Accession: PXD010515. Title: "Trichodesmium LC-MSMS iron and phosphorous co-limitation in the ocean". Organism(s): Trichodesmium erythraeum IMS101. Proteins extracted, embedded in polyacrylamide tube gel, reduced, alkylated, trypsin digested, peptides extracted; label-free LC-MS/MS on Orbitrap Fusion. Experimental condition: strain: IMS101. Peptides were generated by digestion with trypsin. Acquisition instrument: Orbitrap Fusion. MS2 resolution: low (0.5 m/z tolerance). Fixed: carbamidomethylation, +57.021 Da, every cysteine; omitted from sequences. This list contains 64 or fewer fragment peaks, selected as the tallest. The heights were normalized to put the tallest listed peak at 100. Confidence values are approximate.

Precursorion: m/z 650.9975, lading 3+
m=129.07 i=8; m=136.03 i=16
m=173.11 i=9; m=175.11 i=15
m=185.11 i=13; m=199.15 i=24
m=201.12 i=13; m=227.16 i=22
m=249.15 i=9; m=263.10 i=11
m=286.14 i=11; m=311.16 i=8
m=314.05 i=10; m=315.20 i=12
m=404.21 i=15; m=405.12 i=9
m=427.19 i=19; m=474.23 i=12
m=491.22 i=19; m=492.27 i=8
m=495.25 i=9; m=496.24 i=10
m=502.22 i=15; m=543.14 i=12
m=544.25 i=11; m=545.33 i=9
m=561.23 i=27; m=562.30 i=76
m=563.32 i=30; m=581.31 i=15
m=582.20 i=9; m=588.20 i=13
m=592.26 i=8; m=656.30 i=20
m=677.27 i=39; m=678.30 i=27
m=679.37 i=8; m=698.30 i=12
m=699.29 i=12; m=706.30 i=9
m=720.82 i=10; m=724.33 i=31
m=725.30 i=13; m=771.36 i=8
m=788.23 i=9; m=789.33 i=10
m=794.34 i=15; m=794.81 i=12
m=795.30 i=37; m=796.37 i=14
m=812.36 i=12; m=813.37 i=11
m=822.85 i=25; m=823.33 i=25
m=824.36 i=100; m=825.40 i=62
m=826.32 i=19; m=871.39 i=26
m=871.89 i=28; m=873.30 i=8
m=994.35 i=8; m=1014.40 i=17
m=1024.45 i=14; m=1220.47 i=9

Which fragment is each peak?
y1: 175.11
a2: 199.15
b2: 227.16
y2-NH3: 286.14
y3: 404.21
b4: 427.19
y4-NH3: 474.23
y4: 491.22
y4 iso1: 492.27
y5: 562.30
y5 iso1: 563.32
y6: 677.27
y13 2+: 706.30
y7: 824.36
y7 iso1: 825.40
y9: 994.35
b10: 1014.40

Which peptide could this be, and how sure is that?
  LLAELSSENGIFDASTQR (confident, 99%)

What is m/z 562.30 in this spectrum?
You are looking at y5 at m/z 562.30, which corresponds to the last 5 residues (ASTQR), charge 1+.

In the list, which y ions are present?
y1, y3, y4, y5, y6, y7, y9 and y13.

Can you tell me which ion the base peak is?
Assignment for m/z 824.36: y7, i.e. the last 7 residues (FDASTQR), charge 1+.